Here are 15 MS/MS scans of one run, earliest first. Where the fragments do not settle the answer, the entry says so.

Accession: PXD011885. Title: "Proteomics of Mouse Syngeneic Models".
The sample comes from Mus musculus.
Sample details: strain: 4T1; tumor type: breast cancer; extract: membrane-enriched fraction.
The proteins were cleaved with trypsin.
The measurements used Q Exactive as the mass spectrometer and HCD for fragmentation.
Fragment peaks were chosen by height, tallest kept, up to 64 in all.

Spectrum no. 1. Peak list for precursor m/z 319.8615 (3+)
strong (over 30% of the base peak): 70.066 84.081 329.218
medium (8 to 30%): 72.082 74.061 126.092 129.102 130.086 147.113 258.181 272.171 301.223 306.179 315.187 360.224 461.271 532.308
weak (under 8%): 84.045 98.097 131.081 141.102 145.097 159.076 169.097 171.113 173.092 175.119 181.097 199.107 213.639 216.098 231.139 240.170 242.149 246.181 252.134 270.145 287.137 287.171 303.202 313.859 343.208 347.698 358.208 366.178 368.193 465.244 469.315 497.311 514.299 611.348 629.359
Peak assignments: 147.113 y1, 74.061 y1++, 246.181 y2, 303.202 y3, 360.224 y4, 461.271 y5, 231.139 y5++, 532.308 y6, 629.359 y7, 315.187 y7++, 258.181 b2, 329.218 b3, 213.639 b4++, 497.311 b5, 129.102 y1-H2O, 130.086 y1-NH3, 514.299 y6-H2O, 611.348 y7-H2O, 306.179 y7-H2O++, 240.170 b2-H2O, 347.698 b8-H2O++, 301.223 a3, 469.315 a5, 313.859 precursor-H2O+++, 131.081 int SA-CO, 141.102 int AP-CO, 145.097 int AT-CO, 159.076 int SA, 169.097 int AP, 173.092 int AT, 216.098 int TGG, 252.134 int PAT-H2O, 270.145 int PAT, 287.137 int ATGG, 70.066 immonium P, 72.082 immonium V, 84.081 immonium K-NH3
Candidates:
1. K(me3)SAPATGGVK (confidence 0.85)
Chemical formula: C42H76N12O13 | Monoisotopic mass: 956.5655 Da | Precursor neutral mass: 956.563 Da

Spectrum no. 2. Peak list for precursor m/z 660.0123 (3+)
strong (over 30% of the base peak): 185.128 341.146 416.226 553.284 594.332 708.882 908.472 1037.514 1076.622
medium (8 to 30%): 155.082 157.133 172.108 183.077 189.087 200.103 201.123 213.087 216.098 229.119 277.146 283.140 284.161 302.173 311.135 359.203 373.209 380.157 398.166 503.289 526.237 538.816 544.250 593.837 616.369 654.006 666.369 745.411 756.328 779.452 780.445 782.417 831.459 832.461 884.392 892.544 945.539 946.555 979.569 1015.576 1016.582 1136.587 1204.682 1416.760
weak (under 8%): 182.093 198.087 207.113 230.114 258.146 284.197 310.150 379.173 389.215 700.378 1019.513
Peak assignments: 359.203 y3, 416.226 y4, 553.284 y5, 277.146 y5++, 666.369 y6, 779.452 y7, 892.544 y8, 979.569 y9, 1076.622 y10, 538.816 y10++, 1204.682 y11, 1416.760 y13, 708.882 y13++, 782.417 y14++, 200.103 b2, 593.837 y11-H2O++, 594.332 y11-NH3++, 700.378 y13-NH3++, 182.093 b2-H2O, 183.077 b2-NH3, 310.150 b4-H2O, 311.135 b4-NH3, 398.166 b5-NH3, 544.250 b6-H2O, 756.328 b8-H2O, 884.392 b9-H2O, 172.108 a2, 654.006 precursor-H2O+++, 155.082 int GP, 198.087 int GAS-H2O, 201.123 int SL, 213.087 int PD, 216.098 int GAS, 341.146 int PDQ, 379.173 int HGPS
Candidates:
1. QAGASFPDQPSLLLHGPSR (confidence 0.99)
Chemical formula: C87H136N26O27 | Monoisotopic mass: 1977.0068 Da | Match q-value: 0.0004 | Precursor neutral mass: 1977.015 Da

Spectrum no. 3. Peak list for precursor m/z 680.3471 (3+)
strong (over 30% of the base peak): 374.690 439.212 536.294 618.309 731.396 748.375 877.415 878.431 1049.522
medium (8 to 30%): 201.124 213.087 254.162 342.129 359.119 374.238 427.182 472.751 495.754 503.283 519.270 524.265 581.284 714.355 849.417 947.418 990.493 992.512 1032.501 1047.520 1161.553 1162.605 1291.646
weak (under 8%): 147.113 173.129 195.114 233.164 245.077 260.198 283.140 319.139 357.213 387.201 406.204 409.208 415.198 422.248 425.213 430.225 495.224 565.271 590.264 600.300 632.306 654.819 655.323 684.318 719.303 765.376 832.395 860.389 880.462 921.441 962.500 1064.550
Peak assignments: 147.113 y1, 260.198 y2, 374.238 y3, 503.283 y4, 618.309 y5, 731.396 y6, 992.512 y8, 1049.522 y9, 1162.605 y10, 1291.646 y11, 254.162 b2, 422.248 b4, 536.294 b5, 748.375 b7, 374.690 b7++, 877.415 b8, 439.212 b8++, 990.493 b9, 495.754 b9++, 1047.520 b10, 524.265 b10++, 1161.553 b11, 581.284 b11++, 654.819 b12++, 357.213 y3-NH3, 600.300 y5-H2O, 714.355 y6-NH3, 1032.501 y9-NH3, 519.270 b5-NH3, 860.389 b8-NH3, 849.417 a8, 962.500 a9, 213.087 int PD, 245.077 int DE, 283.140 int PAN, 319.139 int GNF, 342.129 int PDE, 359.119 int DEN, 655.323 b12++ isotope
Candidates:
1. PRPANPDEIGNFIDENLK (confidence 0.99)
Chemical formula: C89H139N25O30 | Monoisotopic mass: 2038.0120 Da | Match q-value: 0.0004 | Precursor neutral mass: 2038.019 Da

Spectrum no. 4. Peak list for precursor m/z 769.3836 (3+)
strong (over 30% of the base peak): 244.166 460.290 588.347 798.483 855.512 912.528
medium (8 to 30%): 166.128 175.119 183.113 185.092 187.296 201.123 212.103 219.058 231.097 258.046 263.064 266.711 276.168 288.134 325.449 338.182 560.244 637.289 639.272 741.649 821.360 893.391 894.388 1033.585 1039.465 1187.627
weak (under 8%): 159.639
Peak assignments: 175.119 y1, 276.168 y2, 460.290 y4, 588.347 y5, 798.483 y7, 855.512 y8, 912.528 y9, 1187.627 y12, 183.113 int VT-H2O, 201.123 int VT, 212.103 int GGP, 231.097 int TE, 288.134 int WT
Candidates:
1. AGVTETEWTSGSSTGGPLQALTR (confidence 0.90)
Chemical formula: C97H156N28O37 | Monoisotopic mass: 2305.1186 Da | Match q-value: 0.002 | Precursor neutral mass: 2305.129 Da

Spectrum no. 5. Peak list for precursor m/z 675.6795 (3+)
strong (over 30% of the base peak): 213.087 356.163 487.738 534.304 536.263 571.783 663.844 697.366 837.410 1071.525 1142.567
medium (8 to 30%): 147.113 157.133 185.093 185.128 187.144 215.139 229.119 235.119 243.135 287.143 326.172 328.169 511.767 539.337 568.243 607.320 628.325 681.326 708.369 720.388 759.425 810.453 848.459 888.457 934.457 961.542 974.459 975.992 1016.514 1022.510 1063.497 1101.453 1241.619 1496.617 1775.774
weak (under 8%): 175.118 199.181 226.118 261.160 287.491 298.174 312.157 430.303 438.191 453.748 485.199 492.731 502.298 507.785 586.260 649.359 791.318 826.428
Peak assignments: 175.118 y1, 708.369 y5, 837.410 y6, 974.459 y7, 487.738 y7++, 1071.525 y8, 536.263 y8++, 1142.567 y9, 571.783 y9++, 628.325 y10++, 663.844 y11++, 720.388 y12++, 356.163 b3, 485.199 b4, 586.260 b5, 826.428 y14-H2O++, 568.243 b5-H2O, 681.326 b6-H2O, 328.169 a3, 157.133 int LA-CO, 185.128 int LA, 187.144 int TL-CO, 215.139 int TL, 229.119 int VE, 235.119 int PH
Candidates:
1. C(pyrocam)LVETLALAPHEEYIQR (confidence 0.70)
Precursor neutral mass: 2024.017 Da

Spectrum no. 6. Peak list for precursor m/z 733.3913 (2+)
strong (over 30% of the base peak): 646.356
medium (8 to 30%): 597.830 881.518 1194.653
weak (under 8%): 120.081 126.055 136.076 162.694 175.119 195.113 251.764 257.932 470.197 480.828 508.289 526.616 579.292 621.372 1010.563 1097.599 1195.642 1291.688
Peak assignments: 175.119 y1, 508.289 y4, 621.372 y5, 881.518 y7, 1010.563 y8, 1097.599 y9, 1194.653 y10, 597.830 y10++, 120.081 immonium F
Candidates:
1. SPSPSEFLLSVFR (confidence 0.80)
2. SSPPSEFLLSVFR (confidence 0.20)
Precursor neutral mass: 1464.768 Da

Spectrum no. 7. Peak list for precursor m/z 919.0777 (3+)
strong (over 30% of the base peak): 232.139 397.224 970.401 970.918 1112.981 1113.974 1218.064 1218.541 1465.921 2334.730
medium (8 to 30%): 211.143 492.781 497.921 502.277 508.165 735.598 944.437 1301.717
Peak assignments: 232.139 y2, 970.401 y18++, 1112.981 y20++, 1218.064 y22++, 397.224 int PLW
Candidates:
1. DGFPLWVGLSSHDGSESSFEWSDGR with an M+1 precursor (confidence 0.60)
Precursor neutral mass: 2754.211 Da (M+1 peak)

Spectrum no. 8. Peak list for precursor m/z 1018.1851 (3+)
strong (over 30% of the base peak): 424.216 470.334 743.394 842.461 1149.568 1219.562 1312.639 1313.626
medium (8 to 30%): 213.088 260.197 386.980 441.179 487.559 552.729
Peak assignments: 260.197 y2, 470.334 y4, 1149.568 y9, 743.394 b7, 842.461 b8, 213.088 int PD
Candidates:
1. KDGDTLIVVNNPDLLMYC(cam)DQEFPILK with an M+2 precursor (confidence 0.60)
Precursor neutral mass: 3051.533 Da (M+2 peak)

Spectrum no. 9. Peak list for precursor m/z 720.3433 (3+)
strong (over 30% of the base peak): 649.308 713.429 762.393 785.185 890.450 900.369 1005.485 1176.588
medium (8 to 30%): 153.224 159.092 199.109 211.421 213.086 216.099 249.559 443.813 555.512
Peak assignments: 649.308 y6, 762.393 y7, 890.450 y8, 1005.485 y9, 159.092 immonium W
Candidates:
1. GATSWPEFYIDQLNSMAAR with an M+2 precursor (confidence 0.60)
Precursor neutral mass: 2158.008 Da (M+2 peak)

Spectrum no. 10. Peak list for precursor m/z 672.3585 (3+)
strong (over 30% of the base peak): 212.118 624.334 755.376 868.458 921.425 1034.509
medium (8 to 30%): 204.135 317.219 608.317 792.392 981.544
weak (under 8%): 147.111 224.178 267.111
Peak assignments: 147.111 y1, 204.135 y2, 317.219 y3, 624.334 y6, 755.376 y7, 868.458 y8, 981.544 y9, 792.392 b9, 921.425 b10, 1034.509 b11
Candidates:
1. SPLGGPDPAELLLMGSYLGK (confidence 0.90)
Chemical formula: C91H147N21O28S | Monoisotopic mass: 2014.0445 Da | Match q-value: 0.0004 | Precursor neutral mass: 2014.054 Da

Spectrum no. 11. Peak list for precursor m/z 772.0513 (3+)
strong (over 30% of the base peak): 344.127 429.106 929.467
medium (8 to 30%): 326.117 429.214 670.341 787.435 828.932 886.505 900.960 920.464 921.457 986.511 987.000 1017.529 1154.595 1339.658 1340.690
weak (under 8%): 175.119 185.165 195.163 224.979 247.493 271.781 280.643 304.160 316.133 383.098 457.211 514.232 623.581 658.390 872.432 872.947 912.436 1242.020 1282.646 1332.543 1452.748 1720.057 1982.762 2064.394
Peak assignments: 175.119 y1, 304.160 y2, 658.390 y5, 787.435 y6, 886.505 y7, 1017.529 y8, 1154.595 y9, 1282.646 y10, 1339.658 y11, 670.341 y11++, 1452.748 y12, 828.932 y14++, 872.432 y15++, 900.960 y16++, 929.467 y17++, 344.127 b3, 457.211 b4, 514.232 b5, 920.464 y17-H2O++, 326.117 b3-H2O, 316.133 a3, 429.214 a4
Candidates:
1. C(pyrocam)TVIGGSGFLGQHMVEQLLER (confidence 0.70)
Precursor neutral mass: 2313.132 Da

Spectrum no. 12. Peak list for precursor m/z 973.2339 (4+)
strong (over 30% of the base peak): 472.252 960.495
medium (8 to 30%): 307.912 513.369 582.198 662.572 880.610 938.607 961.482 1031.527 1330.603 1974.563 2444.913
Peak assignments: 472.252 y4, 960.495 y8, 1031.527 y9, 1330.603 b12
Candidates:
1. VENEEPFEGSLVPSTATVTVDVVDVNEAPIFMPAER with an M+2 precursor (confidence 0.60)
Precursor neutral mass: 3888.906 Da (M+2 peak)

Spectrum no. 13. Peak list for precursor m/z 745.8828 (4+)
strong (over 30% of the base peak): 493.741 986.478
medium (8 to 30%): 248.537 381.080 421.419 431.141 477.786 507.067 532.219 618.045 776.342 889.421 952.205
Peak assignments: 776.342 y7, 889.421 y8, 986.478 y9, 493.741 y9++
Candidates:
1. NGDGVVDIGELQQGLQSLGIPLGQDAEEK with an M+1 precursor (confidence 0.55)
Precursor neutral mass: 2979.502 Da (M+1 peak)

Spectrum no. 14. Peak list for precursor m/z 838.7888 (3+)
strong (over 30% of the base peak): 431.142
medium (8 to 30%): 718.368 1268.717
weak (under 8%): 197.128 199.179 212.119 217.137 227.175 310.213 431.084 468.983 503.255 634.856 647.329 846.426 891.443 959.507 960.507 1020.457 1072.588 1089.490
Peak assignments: 647.329 y5, 718.368 y6, 846.426 y7, 959.507 y8, 1072.588 y9, 1268.717 y11, 634.856 y11++, 1020.457 b9, 310.213 int LPV, 960.507 y8 isotope
Candidates:
1. SLQSQSPEYLLPVLIQAAQLC(cam)R (confidence 0.90)
Chemical formula: C111H184N30O34S | Monoisotopic mass: 2513.3312 Da | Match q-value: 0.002 | Precursor neutral mass: 2513.345 Da

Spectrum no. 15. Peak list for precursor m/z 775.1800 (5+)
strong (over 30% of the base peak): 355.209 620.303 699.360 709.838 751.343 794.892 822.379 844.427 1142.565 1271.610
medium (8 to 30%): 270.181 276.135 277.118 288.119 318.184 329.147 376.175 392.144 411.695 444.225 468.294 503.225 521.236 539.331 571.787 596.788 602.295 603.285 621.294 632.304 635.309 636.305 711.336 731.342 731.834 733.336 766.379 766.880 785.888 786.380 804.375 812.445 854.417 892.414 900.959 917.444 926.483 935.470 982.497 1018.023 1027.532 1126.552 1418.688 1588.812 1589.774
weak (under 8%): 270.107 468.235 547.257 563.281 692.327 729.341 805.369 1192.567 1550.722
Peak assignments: 355.209 y3, 468.294 y4, 539.331 y5, 699.360 y6, 812.445 y7, 926.483 y8, 1027.532 y9, 1142.565 y10, 571.787 y10++, 1271.610 y11, 636.305 y11++, 1418.688 y12, 709.838 y12++, 766.379 y13++, 794.892 y14++, 844.427 y15++, 563.281 y15+++, 900.959 y16++, 982.497 y17++, 1018.023 y18++, 785.888 y14-H2O++, 786.380 y14-NH3++, 270.181 int LVG, 276.135 int FQ, 277.118 int FE, 318.184 int GLF, 329.147 int QEA, 392.144 int FED, 766.880 y13++ isotope
Candidates:
1. LRFQSSAVM(ox)ALQEAC(cam)EAYLVGLFEDTNLC(cam)AIHAK (confidence 0.90)
Chemical formula: C169H267N45O53S3 | Monoisotopic mass: 3870.8743 Da | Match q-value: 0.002 | Precursor neutral mass: 3870.864 Da